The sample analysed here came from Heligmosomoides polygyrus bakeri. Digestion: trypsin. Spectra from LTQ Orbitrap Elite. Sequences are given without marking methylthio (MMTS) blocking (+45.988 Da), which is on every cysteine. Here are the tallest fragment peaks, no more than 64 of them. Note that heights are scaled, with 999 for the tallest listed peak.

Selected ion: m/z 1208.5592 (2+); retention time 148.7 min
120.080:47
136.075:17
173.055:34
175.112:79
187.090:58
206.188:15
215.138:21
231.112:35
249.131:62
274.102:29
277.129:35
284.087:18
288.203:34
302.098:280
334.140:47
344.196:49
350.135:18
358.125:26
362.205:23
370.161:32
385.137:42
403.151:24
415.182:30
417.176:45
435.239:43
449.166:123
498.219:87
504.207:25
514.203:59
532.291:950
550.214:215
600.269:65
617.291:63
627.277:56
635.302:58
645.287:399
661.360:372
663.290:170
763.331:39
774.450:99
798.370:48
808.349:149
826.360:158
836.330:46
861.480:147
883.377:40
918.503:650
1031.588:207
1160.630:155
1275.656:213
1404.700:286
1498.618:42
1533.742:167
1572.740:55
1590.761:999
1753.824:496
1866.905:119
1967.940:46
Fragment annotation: 288.203 -> y2; 661.360 -> y5; 774.450 -> y6; 861.480 -> y7; 918.503 -> y8; 1031.588 -> y9; 1160.630 -> y10; 1275.656 -> y11; 1404.700 -> y12; 1533.742 -> y13; 1590.761 -> y14; 1753.824 -> y15; 1866.905 -> y16; 1967.940 -> y17; 173.055 -> b2; 302.098 -> b3; 449.166 -> b4; 550.214 -> b5; 826.360 -> b7; 883.377 -> b8; 1498.618 -> b13; 1572.740 -> y14-H2O; 284.087 -> b3-H2O; 645.287 -> b6-H2O; 808.349 -> b7-H2O; 274.102 -> a3; 798.370 -> a7; 215.138 -> int. TL; 334.140 -> int. GEF; 344.196 -> int. FTL-H2O; 350.135 -> int. YGE; 362.205 -> int. FTL; 415.182 -> int. DEIG; 120.080 -> imm F; 136.075 -> imm Y
Proposed sequence: DGEFTLYGEEDEIGSIEPFLR (confidence 99%)
Modified residues: none
Elemental formula: C108H158N24O39
Mass error: -3.3 ppm
Explained intensity: 73%
Protein: Transthyretin-like family protein (HPBE_LOCUS9297, A0A183FP05)
Position in protein: 64-84
Organism: Heligmosomoides polygyrus
Order not shown by the fragments: D1-G2, E17-F19, L20-R21